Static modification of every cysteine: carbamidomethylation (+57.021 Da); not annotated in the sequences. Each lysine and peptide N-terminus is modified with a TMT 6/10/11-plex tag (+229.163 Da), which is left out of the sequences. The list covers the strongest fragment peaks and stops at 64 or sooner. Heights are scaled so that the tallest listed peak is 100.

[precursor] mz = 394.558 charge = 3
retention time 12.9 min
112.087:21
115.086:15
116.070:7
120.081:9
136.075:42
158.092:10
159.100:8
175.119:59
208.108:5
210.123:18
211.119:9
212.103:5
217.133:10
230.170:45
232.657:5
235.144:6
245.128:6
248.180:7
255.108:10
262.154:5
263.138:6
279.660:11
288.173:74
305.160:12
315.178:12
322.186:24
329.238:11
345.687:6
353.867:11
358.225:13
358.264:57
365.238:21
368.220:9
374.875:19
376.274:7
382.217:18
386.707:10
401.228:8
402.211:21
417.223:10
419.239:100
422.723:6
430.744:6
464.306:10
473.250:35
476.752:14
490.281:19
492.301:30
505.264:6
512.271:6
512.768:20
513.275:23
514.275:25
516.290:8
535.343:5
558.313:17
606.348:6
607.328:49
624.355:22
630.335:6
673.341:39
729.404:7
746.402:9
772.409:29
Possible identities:
* YVDRPFR | 99%
Elemental formula: C52[13C]4H85N14[15N]O13
Theoretical neutral mass: 1180.6556 Da
Bonds covered: 5 of 6
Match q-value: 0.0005
Stretches of unproven order: Y1-V2
Labelled peaks:
m/z 175.119: y1
m/z 322.186: y2
m/z 419.239: y3
m/z 210.123: y3²⁺
m/z 288.173: y4²⁺
m/z 345.687: y5²⁺
m/z 492.301: b2
m/z 607.328: b3
m/z 382.217: b4²⁺
m/z 430.744: b5²⁺
m/z 158.092: y1-NH3
m/z 305.160: y2-NH3
m/z 401.228: y3-H2O
m/z 402.211: y3-NH3
m/z 558.313: y4-NH3
m/z 279.660: y4-NH3²⁺
m/z 673.341: y5-NH3
m/z 772.409: y6-NH3
m/z 386.707: y6-NH3²⁺
m/z 746.402: b4-NH3
m/z 365.238: a1
m/z 464.306: a2
m/z 217.133: int(PF-CO)
m/z 245.128: int(PF)
m/z 112.087: imm R-NH3
m/z 120.081: imm F
m/z 136.075: imm Y
m/z 230.170: tag ion

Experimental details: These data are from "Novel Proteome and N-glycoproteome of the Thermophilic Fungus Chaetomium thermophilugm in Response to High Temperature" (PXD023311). The origin of the sample is Thermochaetoides thermophila. Experimental condition: strain: CGMCC 3.17990; material: mycelium; medium: CCM medium; time: 3 days growth; temperature: 30, 50 and 55 °C mixed in one TMT set; fraction: 2. Proteolysis was carried out with trypsin. Spectra were acquired by HCD fragmentation; the instrument was Q Exactive Plus.